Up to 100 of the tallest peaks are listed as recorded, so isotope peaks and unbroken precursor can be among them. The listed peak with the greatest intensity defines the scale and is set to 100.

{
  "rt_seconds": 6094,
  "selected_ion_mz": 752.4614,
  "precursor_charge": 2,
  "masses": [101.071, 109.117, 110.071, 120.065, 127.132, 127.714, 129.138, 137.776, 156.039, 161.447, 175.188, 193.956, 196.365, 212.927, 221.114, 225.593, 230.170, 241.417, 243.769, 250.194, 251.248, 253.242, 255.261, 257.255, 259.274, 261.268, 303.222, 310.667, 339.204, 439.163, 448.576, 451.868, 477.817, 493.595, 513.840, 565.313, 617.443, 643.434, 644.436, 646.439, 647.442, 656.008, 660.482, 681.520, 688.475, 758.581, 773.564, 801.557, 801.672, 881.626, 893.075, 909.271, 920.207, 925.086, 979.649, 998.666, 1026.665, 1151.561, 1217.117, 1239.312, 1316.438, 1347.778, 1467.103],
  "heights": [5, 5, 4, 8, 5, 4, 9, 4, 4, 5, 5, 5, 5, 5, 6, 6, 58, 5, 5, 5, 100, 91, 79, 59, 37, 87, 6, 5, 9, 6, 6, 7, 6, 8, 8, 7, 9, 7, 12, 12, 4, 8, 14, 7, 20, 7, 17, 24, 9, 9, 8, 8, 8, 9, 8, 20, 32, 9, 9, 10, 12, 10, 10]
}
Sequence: (tmt)-TK(tmt)LPQIGSTT
Assignment confidence: strong
Mods: a TMT 6/10/11-plex tag on the N-terminus and a TMT 6/10/11-plex tag on K2
Elemental formula: C61[13C]8H120N14[15N]2O20
Monoisotopic mass: 1502.9074 Da
Protein match: dual-specificity kinase (MGAL_10B045997, A0A8B6G6K2)
Location: 560-569
Measured neutral mass: 1502.908 Da
Stretches of unproven order: T1-K2, P4-Q5, I6-S8
Assigned peaks:
mz,ion
101.071,immonium Q
120.065,y1
127.132,tag reporter
129.138,tag reporter
221.114,y2
230.170,cleaved tag
303.222,a1
513.840,b5++
660.482,a2
688.475,b2
773.564,a3
801.557,b3
1026.665,b5

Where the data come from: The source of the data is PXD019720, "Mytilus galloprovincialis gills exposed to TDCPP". The sample comes from Mytilus galloprovincialis. The sample: run type: fraction series; material: gills; mixed conditions: control, solvent control (acetone) and TDCPP 10 µg/L at 7 and 28 days; extract: high pH reversed-phase peptide fraction; fraction: fraction 7. Digestion was done with trypsin. Instrument | LTQ Orbitrap Elite.